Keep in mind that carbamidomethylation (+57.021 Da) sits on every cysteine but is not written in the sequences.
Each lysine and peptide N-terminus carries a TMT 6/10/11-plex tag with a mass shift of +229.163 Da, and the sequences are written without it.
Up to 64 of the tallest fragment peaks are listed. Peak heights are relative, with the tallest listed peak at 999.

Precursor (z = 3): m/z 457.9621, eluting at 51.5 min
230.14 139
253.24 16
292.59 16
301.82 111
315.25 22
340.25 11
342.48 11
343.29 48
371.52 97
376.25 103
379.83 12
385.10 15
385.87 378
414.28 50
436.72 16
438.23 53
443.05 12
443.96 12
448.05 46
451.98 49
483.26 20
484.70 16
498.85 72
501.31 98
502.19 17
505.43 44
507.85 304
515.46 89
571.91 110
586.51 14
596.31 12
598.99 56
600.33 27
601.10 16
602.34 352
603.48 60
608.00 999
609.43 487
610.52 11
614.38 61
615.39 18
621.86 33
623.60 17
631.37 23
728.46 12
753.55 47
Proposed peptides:
1) LASLRPEK [99%]
Modifications: only the fixed ones
Chemical formula: C56[13C]8H112N14[15N]2O16
Theoretical neutral mass: 1370.8651 Da
Error: -0.5 ppm
Explained intensity: 38%
Taxon: Homo sapiens
Residues whose order the peaks leave open: none
Peaks accounted for: 301.82 (y3²⁺); 315.25 (a1); 343.29 (b1); 376.25 (y1); 385.87 (b5²⁺); 414.28 (b2); 451.98 (p-H2O³⁺); 498.85 (b7²⁺); 501.31 (b3); 502.19 (b3 iso1); 505.43 (y2); 515.46 (y7²⁺); 602.34 (y3); 603.48 (y3 iso1); 614.38 (b4); 615.39 (b4 iso1); 753.55 (b5-NH3)

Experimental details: The sample comes from Homo sapiens. Conditions of this sample: material: bronchoalveolar lavage fluid supernatant; mixed groups: active TB pretreatment and end of treatment in one TMT set; extract: albumin and IgG depleted, C18 StageTip fractionated peptides; fraction: fraction 7. The proteins were cleaved with trypsin. Acquisition: CID on Orbitrap Fusion Lumos. Expect fragment mass errors of up to 0.5 m/z.